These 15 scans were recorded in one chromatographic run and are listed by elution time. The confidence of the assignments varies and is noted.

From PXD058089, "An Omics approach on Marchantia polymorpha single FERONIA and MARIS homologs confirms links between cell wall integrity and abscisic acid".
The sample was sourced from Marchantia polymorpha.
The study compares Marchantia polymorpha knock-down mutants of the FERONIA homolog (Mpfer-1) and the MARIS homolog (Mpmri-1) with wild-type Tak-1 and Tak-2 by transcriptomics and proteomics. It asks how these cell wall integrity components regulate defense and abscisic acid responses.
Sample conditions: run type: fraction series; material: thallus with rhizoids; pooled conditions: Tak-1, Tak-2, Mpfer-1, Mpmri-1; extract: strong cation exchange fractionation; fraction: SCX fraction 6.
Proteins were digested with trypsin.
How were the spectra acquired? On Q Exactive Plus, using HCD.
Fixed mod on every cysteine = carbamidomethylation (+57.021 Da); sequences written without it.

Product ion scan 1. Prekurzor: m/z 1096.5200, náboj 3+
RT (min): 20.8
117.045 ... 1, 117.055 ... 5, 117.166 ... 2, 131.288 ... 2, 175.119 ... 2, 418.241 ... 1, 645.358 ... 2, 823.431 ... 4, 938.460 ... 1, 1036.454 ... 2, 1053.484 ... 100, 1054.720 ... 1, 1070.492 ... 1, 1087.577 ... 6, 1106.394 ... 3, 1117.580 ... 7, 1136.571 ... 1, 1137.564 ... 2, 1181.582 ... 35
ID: no peptide assigned

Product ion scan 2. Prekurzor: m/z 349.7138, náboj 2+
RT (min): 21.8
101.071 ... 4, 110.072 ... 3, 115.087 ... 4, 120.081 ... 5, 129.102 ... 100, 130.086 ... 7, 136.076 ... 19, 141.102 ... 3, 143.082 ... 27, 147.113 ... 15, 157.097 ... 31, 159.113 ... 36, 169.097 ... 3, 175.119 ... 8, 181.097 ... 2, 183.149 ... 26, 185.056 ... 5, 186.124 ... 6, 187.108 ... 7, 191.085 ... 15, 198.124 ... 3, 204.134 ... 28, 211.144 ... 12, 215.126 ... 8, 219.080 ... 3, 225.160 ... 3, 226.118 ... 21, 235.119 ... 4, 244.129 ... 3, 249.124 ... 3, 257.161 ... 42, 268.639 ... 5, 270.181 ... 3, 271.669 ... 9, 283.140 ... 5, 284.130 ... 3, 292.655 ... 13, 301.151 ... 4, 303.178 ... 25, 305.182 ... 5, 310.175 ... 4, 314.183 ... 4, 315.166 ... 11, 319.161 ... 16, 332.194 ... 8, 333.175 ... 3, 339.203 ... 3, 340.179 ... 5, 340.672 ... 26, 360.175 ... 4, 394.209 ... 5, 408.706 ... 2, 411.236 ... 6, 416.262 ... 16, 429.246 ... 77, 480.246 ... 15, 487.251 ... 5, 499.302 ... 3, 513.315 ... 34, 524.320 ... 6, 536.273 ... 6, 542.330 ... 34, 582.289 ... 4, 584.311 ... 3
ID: GVLPQGK [very likely, 85%]
Molecular formula: C31H55N9O9 | Residues whose order the peaks leave open: G1-V2
Fragment ions: 101.071 Imm-Q, 129.102 a2+, 130.086 y1-NH3+, 147.113 y1+, 157.097 b2+, 183.149 int(LP-CO), 186.124 y2-H2O+, 187.108 y2-NH3+, 198.124 int(PQ-CO), 204.134 y2+, 211.144 int(LP), 215.126 y4++, 226.118 int(PQ), 270.181 b3+, 271.669 y5++, 283.140 int(PQG), 314.183 y3-H2O+, 315.166 y3-NH3+, 332.194 y3+, 339.203 int(LPQ), 411.236 y4-H2O+, 429.246 y4+, 542.330 y5+

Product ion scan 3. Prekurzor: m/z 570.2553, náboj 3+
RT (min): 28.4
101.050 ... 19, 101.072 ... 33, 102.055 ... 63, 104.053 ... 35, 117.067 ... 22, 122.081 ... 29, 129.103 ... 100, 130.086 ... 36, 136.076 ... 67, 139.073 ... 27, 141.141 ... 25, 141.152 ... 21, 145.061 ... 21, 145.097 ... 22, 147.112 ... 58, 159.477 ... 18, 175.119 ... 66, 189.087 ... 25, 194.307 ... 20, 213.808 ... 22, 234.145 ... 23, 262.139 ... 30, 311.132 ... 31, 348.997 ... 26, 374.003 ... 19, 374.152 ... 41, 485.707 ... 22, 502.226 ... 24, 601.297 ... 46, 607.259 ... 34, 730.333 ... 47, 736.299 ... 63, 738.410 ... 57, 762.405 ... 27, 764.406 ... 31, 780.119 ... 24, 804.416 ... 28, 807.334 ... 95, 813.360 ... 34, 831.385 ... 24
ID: SREEVETAAEDESEK [near certain, 99%]
Molecular formula: C67H109N19O33 | Residues whose order the peaks leave open: S1-E4, D11-E14
Fragment ions: 102.055 Imm-E, 129.103 y1-H2O+, 130.086 y1-NH3+, 147.112 y1+, 502.226 b4+, 601.297 b5+, 607.259 y5+, 730.333 b6+, 736.299 y6+, 807.334 y7+, 813.360 b7-H2O+, 831.385 b7+

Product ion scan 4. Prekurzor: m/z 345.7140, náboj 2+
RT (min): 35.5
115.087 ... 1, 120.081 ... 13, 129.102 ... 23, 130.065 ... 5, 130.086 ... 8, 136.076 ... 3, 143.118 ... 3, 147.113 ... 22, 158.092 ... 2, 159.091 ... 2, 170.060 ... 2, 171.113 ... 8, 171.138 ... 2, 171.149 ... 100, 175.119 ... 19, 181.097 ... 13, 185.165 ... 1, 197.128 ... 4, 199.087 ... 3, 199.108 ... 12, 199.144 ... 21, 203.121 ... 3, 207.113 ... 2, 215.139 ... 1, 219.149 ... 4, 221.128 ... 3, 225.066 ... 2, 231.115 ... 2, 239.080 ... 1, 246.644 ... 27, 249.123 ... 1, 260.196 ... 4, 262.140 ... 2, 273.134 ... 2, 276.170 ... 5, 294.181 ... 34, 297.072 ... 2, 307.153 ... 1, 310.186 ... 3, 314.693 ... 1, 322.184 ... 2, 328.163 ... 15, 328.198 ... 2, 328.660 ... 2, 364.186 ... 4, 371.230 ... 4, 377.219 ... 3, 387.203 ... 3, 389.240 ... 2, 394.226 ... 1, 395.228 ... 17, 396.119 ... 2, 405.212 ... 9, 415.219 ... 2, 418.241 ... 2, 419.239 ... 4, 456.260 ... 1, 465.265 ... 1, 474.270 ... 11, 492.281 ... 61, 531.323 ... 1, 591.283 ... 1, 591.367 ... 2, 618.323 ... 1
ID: none found

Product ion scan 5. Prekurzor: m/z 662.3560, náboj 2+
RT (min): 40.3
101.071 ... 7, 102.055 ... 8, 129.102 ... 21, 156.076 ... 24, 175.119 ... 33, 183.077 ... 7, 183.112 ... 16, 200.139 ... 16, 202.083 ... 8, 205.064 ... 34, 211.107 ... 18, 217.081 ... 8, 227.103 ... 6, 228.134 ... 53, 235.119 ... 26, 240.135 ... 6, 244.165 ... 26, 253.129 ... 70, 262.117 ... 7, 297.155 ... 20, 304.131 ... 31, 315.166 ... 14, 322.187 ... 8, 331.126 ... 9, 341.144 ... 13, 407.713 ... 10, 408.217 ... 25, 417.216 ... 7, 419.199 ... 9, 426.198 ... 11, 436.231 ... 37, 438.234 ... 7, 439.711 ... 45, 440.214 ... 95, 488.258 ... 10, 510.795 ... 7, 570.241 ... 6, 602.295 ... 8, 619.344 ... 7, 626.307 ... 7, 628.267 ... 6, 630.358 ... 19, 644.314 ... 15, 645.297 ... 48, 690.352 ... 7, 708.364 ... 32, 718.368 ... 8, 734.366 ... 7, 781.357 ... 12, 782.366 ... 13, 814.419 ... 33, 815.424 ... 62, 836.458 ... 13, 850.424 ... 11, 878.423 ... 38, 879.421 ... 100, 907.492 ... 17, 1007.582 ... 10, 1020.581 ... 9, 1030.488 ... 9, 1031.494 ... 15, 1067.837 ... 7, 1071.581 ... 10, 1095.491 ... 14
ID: no confident match

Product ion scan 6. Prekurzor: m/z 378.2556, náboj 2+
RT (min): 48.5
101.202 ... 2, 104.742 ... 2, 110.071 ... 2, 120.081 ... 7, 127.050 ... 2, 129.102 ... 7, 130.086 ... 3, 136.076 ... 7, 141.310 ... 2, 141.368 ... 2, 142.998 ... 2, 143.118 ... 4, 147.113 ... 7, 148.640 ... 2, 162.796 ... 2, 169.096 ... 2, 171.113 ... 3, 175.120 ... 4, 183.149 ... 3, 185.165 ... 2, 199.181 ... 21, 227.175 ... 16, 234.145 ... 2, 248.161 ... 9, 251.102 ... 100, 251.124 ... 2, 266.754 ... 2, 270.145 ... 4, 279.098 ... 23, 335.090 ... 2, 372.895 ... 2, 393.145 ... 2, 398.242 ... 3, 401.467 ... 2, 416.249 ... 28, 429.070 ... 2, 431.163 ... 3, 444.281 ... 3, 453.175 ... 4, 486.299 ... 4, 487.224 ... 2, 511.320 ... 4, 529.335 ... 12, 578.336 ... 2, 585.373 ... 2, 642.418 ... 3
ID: LLIPATK [very likely, 95%]
Molecular formula: C36H66N8O9 | Residues whose order the peaks leave open: P4-A5
Fragment ions: 129.102 y1-H2O+, 130.086 y1-NH3+, 147.113 y1+, 199.181 a2+, 227.175 b2+, 248.161 y2+, 270.145 int(PAT), 398.242 y4-H2O+, 416.249 y4+, 511.320 y5-H2O+, 529.335 y5+, 642.418 y6+

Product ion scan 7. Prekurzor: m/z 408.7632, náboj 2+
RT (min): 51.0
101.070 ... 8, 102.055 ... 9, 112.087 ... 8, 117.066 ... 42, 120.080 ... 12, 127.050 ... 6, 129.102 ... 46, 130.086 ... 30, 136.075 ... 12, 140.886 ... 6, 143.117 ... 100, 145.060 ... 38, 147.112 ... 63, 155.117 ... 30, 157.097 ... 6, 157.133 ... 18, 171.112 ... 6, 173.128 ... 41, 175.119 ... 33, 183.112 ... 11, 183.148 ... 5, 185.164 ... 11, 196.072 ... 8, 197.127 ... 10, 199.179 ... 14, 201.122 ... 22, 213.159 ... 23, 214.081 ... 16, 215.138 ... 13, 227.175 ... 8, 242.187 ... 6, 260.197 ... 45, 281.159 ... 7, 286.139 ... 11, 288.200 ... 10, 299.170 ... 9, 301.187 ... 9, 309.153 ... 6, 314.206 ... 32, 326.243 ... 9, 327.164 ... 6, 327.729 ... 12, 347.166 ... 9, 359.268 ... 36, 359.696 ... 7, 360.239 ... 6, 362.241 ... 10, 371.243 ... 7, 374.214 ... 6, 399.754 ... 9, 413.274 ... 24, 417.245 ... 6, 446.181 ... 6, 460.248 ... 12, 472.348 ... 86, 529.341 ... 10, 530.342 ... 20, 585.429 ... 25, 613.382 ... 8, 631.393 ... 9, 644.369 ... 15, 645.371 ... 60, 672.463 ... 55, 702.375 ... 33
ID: GSSIIVIK [near certain, 98%]
Molecular formula: C37H69N9O11 | Residues whose order the peaks leave open: G1-S2
Fragment ions: 117.066 a2+, 127.050 b2-H2O+, 129.102 y1-H2O+, 130.086 y1-NH3+, 145.060 b2+, 147.112 y1+, 214.081 b3-H2O+, 242.187 y2-H2O+, 260.197 y2+, 314.206 int(SII), 326.243 int(IIV), 327.164 b4-H2O+, 327.729 y6-H2O++, 359.268 y3+, 371.243 y7-H2O++, 399.754 precursor-H2O++, 413.274 int(SIIV), 472.348 y4+, 585.429 y5+, 672.463 y6+

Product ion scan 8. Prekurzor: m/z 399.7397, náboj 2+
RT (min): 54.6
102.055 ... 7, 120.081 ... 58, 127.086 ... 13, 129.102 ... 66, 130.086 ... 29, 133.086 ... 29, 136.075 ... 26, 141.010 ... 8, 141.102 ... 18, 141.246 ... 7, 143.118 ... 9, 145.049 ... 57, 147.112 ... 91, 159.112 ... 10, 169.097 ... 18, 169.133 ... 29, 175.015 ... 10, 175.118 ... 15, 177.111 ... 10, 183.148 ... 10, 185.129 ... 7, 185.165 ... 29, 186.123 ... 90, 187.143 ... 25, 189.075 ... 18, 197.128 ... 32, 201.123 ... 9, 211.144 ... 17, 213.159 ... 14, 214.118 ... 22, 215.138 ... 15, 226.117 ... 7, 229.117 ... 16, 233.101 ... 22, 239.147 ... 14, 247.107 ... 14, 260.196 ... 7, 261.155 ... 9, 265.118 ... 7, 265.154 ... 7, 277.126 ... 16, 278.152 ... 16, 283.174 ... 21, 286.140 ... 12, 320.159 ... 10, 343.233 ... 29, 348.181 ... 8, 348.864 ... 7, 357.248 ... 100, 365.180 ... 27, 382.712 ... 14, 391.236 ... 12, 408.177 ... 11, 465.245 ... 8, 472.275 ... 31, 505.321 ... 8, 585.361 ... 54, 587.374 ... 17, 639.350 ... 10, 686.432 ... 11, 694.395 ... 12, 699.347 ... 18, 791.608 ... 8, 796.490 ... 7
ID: NVLDPLK [very likely, 85%]
Molecular formula: C36H63N9O11 | Residues whose order the peaks leave open: N1-V2
Fragment ions: 129.102 y1-H2O+, 130.086 y1-NH3+, 147.112 y1+, 186.123 a2+, 214.118 b2+, 260.196 y2+, 357.248 y3+, 472.275 y4+, 585.361 y5+

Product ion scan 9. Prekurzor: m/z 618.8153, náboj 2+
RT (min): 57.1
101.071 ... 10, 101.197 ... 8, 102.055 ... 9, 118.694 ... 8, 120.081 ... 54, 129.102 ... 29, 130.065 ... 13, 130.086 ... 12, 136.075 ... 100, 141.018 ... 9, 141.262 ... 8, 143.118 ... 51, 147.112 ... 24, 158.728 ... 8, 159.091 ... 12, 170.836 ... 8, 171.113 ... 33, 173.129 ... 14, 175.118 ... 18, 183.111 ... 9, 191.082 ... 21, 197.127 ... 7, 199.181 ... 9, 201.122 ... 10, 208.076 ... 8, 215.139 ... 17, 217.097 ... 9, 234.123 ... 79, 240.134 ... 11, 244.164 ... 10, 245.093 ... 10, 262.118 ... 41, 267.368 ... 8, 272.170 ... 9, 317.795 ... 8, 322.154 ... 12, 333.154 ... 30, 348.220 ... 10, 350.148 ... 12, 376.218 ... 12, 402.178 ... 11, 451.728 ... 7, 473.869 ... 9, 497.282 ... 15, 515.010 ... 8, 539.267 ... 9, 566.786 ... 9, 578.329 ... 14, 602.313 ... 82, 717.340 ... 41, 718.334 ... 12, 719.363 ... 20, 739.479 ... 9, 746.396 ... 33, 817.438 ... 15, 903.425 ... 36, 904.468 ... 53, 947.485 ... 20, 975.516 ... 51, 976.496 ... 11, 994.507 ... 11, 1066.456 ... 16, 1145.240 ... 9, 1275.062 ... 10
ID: NFASAGSNDILK [very likely, 90%]
Molecular formula: C53H85N15O19 | Residues whose order the peaks leave open: N1-F2, G6-L11
Fragment ions: 120.081 Imm-F, 129.102 y1-H2O+, 130.086 y1-NH3+, 147.112 y1+, 234.123 a2+, 245.093 b2-NH3+, 262.118 b2+, 333.154 b3+, 402.178 b4-H2O+, 746.396 y7+, 817.438 y8+, 904.468 y9+

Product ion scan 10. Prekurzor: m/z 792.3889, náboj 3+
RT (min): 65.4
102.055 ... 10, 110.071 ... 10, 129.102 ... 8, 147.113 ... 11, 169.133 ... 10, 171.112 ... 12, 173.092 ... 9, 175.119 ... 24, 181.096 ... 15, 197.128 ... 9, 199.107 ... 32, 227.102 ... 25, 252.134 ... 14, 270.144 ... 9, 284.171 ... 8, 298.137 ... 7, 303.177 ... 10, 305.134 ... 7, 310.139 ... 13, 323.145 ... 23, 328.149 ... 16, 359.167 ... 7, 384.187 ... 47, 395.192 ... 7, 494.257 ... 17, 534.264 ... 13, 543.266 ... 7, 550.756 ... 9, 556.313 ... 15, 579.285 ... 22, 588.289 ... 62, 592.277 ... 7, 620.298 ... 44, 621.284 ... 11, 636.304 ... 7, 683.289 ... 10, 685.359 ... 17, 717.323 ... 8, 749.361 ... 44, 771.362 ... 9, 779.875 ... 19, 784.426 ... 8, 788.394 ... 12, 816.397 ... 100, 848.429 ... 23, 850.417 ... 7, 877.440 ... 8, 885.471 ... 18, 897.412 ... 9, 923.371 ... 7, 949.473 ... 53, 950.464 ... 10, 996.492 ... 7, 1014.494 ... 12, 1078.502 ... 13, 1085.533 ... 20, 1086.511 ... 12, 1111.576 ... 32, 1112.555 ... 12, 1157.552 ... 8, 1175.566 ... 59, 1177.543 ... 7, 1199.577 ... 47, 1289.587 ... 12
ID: no confident match

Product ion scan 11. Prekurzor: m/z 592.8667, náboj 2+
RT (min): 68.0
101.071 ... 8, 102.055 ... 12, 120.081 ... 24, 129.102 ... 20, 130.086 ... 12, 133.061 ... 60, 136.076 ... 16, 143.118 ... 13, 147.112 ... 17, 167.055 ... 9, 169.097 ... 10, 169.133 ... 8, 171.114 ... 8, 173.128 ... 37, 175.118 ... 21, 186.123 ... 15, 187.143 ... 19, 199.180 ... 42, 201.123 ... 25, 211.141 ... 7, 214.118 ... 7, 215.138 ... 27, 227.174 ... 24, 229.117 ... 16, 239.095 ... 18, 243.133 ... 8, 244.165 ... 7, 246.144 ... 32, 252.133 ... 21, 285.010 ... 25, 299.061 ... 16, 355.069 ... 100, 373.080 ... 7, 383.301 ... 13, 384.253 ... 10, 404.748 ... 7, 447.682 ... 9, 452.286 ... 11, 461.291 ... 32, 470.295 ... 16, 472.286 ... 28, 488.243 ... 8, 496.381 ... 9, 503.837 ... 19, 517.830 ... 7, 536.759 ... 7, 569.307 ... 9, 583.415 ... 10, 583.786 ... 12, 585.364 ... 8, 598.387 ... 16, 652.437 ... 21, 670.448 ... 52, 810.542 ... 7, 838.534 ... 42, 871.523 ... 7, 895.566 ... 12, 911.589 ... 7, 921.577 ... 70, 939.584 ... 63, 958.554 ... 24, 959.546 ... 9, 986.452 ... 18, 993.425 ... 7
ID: not identified

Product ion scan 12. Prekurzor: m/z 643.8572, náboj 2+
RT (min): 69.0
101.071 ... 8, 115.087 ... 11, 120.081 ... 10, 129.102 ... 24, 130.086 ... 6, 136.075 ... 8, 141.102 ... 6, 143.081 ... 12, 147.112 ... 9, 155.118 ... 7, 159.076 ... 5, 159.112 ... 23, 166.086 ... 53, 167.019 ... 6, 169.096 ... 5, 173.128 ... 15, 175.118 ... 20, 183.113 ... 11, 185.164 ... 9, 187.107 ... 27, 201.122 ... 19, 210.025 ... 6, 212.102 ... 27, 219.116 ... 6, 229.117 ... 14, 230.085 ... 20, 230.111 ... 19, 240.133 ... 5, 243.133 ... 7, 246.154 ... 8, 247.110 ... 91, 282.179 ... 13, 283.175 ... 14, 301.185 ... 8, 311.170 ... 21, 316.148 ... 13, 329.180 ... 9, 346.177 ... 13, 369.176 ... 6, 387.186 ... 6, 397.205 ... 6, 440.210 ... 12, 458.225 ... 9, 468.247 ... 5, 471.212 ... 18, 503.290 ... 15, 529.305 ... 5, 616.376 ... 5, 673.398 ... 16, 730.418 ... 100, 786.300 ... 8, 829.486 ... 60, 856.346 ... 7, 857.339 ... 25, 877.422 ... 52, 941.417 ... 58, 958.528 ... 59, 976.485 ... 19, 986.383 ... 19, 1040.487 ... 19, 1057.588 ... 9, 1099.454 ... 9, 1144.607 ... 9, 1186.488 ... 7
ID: GTVADIGWRRR [long shot, 30%]; else GTAVDIGWRRR [long shot, 20%]
Fragment ions for the leading candidate: 159.076 b2+, 175.118 y1+, 240.133 b3-H2O+, 301.185 a4+, 311.170 b4-H2O+, 329.180 b4+, 387.186 int(TVAD), 673.398 y4+, 730.418 y5+, 958.528 y7+

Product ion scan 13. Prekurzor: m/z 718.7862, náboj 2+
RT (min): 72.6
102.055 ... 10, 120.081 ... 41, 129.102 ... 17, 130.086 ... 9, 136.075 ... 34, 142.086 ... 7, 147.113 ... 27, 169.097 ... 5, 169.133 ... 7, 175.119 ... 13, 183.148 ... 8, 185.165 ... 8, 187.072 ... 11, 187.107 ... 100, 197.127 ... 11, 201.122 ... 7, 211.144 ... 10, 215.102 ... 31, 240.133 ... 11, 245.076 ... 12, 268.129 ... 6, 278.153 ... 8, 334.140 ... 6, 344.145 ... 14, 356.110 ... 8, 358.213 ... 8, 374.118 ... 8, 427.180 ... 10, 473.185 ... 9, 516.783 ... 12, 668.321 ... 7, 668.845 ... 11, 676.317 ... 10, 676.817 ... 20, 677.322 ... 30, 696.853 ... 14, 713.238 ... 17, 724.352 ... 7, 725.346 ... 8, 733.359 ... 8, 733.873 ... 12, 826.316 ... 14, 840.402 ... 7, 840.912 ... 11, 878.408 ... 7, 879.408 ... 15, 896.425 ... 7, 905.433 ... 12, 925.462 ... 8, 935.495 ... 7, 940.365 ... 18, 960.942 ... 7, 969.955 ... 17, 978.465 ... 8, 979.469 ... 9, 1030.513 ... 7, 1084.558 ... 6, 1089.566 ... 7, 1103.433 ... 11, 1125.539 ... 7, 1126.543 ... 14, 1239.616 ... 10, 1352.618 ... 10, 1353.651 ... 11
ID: EGFYNLCCDMK [near certain, 98%]
Molecular formula: C60H89N15O20S3 | Residues whose order the peaks leave open: E1-G2, C7-D9
Fragment ions: 102.055 a1+, 120.081 Imm-F, 129.102 y1-H2O+, 130.086 y1-NH3+, 136.075 Imm-Y, 147.113 y1+, 187.072 b2+, 278.153 y2+, 334.140 b3+, 713.238 y5+, 826.316 y6+, 940.365 y7+, 1103.433 y8+

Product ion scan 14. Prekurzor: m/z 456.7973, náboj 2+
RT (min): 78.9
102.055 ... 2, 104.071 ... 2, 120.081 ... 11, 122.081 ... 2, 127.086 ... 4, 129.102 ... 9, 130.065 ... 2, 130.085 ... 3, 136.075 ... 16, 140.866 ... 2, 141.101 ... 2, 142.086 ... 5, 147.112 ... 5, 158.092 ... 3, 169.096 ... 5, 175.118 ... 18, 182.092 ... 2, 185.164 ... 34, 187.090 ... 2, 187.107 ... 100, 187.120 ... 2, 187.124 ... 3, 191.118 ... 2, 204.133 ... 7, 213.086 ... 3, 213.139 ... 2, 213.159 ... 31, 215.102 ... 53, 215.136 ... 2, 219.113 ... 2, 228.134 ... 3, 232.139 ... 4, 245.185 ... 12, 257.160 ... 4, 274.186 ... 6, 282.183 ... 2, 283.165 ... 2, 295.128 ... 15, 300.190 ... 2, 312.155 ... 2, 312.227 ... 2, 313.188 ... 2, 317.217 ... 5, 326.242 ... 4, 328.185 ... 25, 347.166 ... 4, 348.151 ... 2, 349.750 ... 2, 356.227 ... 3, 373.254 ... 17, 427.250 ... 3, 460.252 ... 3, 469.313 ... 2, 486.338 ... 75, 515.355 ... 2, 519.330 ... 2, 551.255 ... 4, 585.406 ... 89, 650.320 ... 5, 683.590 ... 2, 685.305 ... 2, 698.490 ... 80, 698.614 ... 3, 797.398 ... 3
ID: DVIVLVVR [very likely, 95%]
Molecular formula: C42H77N11O11 | Residues whose order the peaks leave open: D1-V2
Fragment ions: 158.092 y1-NH3+, 175.118 y1+, 185.164 int(VI-CO), 187.107 a2+, 213.159 int(VI), 215.102 b2+, 257.160 y2-NH3+, 274.186 y2+, 300.190 a3+, 312.227 int(VIV), 326.242 int(IVL), 328.185 b3+, 349.750 y6++, 356.227 y3-NH3+, 373.254 y3+, 427.250 b4+, 469.313 y4-NH3+, 486.338 y4+, 585.406 y5+, 698.490 y6+

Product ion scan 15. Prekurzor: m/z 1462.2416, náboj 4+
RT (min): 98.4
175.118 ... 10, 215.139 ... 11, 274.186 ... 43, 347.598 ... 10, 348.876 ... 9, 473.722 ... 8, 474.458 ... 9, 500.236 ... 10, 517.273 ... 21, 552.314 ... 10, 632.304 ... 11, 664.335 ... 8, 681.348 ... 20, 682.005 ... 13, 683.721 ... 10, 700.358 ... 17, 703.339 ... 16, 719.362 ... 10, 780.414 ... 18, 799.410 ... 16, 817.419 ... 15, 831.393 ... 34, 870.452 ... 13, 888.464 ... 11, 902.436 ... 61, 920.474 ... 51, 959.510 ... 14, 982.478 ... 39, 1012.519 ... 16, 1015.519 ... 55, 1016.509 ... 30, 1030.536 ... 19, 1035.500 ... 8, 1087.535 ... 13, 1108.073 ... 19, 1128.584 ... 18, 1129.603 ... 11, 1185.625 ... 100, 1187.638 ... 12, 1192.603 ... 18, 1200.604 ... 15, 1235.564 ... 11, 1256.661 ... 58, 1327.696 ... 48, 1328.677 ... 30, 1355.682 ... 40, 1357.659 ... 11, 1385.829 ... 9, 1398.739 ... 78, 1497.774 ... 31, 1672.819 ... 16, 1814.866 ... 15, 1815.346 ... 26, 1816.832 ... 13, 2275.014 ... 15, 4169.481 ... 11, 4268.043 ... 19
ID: none found